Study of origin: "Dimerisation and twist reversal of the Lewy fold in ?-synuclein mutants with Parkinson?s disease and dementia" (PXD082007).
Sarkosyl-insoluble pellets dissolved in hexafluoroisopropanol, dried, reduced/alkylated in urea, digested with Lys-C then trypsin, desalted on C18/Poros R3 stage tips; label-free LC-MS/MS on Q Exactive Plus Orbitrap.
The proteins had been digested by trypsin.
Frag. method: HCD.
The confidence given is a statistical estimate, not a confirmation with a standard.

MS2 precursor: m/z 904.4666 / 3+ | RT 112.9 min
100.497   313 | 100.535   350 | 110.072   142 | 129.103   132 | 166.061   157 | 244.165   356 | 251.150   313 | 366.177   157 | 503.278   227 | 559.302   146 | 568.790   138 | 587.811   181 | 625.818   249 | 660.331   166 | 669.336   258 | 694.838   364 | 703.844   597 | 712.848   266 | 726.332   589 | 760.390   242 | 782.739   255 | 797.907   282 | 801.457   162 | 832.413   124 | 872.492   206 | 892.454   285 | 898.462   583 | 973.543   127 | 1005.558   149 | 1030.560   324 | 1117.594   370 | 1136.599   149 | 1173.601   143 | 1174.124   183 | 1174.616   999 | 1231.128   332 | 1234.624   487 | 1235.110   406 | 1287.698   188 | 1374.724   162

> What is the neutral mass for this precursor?
2710.378 Da, where the mass equals 3 times (m/z − 1.00728).

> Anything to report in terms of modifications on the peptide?
No, none to report.

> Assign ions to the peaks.
244.165 -> y2 +PK, 801.457 -> y7, 872.492 -> y8 +A, 973.543 -> y9 +T, 1030.560 -> y10 +G, 1117.594 -> y11 +S, 559.302 -> y11++, 1174.616 -> y12 +G, 587.811 -> y12++, 1287.698 -> y13 +L, 1374.724 -> y14 +S, 1173.601 -> y22++, 782.739 -> y22+++, 1231.128 -> y23++ +D, 251.150 -> b2 +IH, 366.177 -> b3 +D, 892.454 -> b7, 1005.558 -> b8 +L, 503.278 -> b8++, 1136.599 -> b9 +M, 568.790 -> b9++, 625.818 -> b10++ +N, 669.336 -> b11++ +S, 712.848 -> b12++ +S, 797.907 -> b14++ +LG, 1234.624 -> b23++, 129.103 -> y1-H2O, 660.331 -> b11-H2O++, 703.844 -> b12-H2O++, 760.390 -> b13-H2O++, 832.413 -> b15-H2O++, 898.462 -> prec-H2O+++, 110.072 -> imm H

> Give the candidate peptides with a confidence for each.
IHDLREQLMNSSLGSGTASLRSNPK - 99%